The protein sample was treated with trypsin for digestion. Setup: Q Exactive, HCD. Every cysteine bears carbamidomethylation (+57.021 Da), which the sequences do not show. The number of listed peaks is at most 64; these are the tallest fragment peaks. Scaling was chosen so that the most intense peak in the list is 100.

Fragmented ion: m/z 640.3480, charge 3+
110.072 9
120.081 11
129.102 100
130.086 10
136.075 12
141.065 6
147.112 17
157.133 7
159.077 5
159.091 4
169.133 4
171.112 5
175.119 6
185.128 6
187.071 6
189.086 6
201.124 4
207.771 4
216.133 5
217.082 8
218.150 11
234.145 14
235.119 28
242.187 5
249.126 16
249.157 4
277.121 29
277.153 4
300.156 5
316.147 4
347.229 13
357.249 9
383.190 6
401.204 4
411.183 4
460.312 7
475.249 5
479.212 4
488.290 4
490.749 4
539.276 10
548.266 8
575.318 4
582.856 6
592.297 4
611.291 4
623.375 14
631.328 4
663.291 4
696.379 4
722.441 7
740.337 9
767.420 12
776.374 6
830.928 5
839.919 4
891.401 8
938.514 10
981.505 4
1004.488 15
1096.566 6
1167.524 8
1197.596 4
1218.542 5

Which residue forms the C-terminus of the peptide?
K = lysine.

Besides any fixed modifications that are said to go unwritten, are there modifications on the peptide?
Modifications to report: none.

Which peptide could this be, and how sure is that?
IKPHTQFESEVYILSK - 99%

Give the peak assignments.
  147.112 y1 +K
  234.145 y2 +S
  347.229 y3 +L
  460.312 y4 +I
  623.375 y5 +Y
  722.441 y6 +V
  938.514 y8 +SE
  242.187 b2 +IK
  981.505 b8
  1197.596 b10 +SE
  129.102 y1-H2O
  130.086 y1-NH3
  216.133 y2-H2O
  830.928 y14-NH3(2+)
  316.147 internal-SEV
  479.212 internal-SEVY
  611.291 internal-PHTQF
  740.337 internal-PHTQFE
  110.072 imm. H
  120.081 imm. F
  136.075 imm. Y

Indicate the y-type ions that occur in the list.
y1, y2, y3, y4, y5, y6 and y8.